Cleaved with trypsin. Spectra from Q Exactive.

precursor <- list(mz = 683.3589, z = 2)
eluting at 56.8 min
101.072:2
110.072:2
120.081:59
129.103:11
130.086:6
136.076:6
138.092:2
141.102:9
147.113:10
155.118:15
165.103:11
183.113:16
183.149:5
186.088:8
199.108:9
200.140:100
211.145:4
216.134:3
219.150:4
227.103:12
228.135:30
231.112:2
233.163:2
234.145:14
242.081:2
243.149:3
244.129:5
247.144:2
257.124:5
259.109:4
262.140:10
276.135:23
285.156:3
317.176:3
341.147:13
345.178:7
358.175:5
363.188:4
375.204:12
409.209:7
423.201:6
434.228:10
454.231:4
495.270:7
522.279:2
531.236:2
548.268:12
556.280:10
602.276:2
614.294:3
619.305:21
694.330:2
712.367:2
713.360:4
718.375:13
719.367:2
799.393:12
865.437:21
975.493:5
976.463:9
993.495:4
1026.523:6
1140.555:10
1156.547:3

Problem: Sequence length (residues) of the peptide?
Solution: 12 residues long.

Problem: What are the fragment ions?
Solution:
- y1, 147.113
- y2, 262.140
- y3, 409.209
- y4, 556.280
- y6, 712.367
- y7, 799.393
- y9, 1026.523
- b2, 211.145
- b4, 454.231
- y1-H2O, 129.103
- y1-NH3, 130.086
- y2-H2O, 244.129
- a2, 183.149
- PEN internal, 341.147
- immonium F, 120.081

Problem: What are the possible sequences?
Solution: LPENLSGVFFDK - 0.99
Apparently also in the isolation window: NIFQFVANAESK, 2+, precursor 684.35. Ions: b2 228.135, y2 234.145, y3 363.188, b3 375.204, y4 434.228, y5 548.268, y6 619.305, y7 718.375, y8 865.437, y9 993.495